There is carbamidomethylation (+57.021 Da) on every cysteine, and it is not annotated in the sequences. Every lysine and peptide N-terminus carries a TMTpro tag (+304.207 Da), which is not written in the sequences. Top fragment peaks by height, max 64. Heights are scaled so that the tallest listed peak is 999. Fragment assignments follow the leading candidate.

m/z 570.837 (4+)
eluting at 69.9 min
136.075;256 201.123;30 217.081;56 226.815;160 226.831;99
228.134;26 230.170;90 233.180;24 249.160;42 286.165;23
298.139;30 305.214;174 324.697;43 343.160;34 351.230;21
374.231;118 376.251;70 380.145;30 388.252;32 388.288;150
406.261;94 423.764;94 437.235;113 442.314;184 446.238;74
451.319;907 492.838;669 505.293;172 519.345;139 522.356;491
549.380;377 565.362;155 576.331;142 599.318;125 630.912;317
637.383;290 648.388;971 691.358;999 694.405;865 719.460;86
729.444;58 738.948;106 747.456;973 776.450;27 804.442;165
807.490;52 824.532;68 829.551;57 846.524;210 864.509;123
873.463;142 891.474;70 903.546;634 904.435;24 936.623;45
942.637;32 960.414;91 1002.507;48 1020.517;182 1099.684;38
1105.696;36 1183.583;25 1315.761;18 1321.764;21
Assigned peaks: {"y(1)": 451.319, "y(2) 2+": 442.314, "y(3) 2+": 492.838, "y(4) 2+": 549.380, "y(5) 2+": 630.912, "y(7) 2+": 738.948, "b(1)": 376.251, "b(2)": 505.293, "b(3)": 576.331, "b(4)": 691.358, "b(5)": 804.442, "b(6)": 891.474, "b(7)": 1020.517, "b(8)": 1183.583, "b(6)-H2O": 873.463, "b(7)-H2O": 1002.507, "a(5)": 776.450, "int IS": 201.123, "int SE": 217.081, "int SEY": 380.145, "Y immonium": 136.075, "intact tag": 305.214}
Peptide: AEADISEYITKK
Reliability: firm
Theoretical neutral mass: 2279.3194 Da | Share of listed intensity explained: 43% | Measured neutral mass: 2279.319 Da
Likely interfering peptide: TIEVVGIGDAK (3+, m/z 570.68): b(2) 519.345, y(2) 522.356, y(3) 637.383, b(3) 648.388, y(4) 694.405, b(4) 747.456, y(5) 807.490, b(5) 846.524, y(6) 864.509, b(6) 903.546

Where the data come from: The enzyme used for digestion was trypsin. Spectra were acquired on Orbitrap Fusion Lumos.